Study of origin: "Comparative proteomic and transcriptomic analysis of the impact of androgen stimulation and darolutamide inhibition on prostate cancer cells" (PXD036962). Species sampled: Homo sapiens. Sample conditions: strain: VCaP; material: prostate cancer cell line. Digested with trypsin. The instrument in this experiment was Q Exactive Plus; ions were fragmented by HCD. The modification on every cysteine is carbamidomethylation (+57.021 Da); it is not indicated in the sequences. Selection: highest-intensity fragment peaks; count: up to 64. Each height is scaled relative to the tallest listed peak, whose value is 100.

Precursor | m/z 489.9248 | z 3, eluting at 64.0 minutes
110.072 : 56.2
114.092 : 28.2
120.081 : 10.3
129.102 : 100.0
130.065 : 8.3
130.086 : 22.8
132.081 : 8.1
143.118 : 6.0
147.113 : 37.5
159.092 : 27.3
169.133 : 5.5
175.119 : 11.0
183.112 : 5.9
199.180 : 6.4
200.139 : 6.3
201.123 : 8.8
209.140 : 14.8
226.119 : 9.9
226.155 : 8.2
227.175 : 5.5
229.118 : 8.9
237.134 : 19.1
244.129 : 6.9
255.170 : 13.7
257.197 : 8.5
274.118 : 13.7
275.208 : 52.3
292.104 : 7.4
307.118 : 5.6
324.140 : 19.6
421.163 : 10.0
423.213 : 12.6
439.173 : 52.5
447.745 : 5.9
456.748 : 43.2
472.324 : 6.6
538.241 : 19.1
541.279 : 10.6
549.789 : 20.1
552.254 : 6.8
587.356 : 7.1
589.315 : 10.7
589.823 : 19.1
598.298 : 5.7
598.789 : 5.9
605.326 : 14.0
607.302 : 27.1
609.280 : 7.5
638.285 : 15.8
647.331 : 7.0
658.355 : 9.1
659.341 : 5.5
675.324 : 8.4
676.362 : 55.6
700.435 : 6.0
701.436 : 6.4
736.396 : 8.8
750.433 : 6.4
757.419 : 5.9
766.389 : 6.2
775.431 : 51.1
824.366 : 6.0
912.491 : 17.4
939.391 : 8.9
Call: [+27.9949]-ILDWHVANTDKK (80%)
Ion assignments: 110.072 imm(H) | 114.092 a1 | 129.102 y1-18 | 130.086 y1-17 | 147.113 y1 | 159.092 imm(W) | 201.123 int(LD-28) | 209.140 int(HV-28) | 227.175 a2 | 229.118 int(LD) | 237.134 int(HV) | 244.129 int(DK) | 255.170 b2 | 257.197 y2-18 | 275.208 y2 | 423.213 int(WHV) | 439.173 int(DWH) | 447.745 y8-18^2 | 456.748 y8^2 | 538.241 int(DWHV) | 541.279 y9-17^2 | 549.789 y9^2 | 552.254 int(LDWH) | 598.298 y10-18^2 | 598.789 y10-17^2 | 605.326 y5 | 607.302 y10^2 | 658.355 y6-18 | 659.341 y6-17 | 675.324 b5-18 | 676.362 y6 | 757.419 y7-18 | 775.431 y7 | 912.491 y8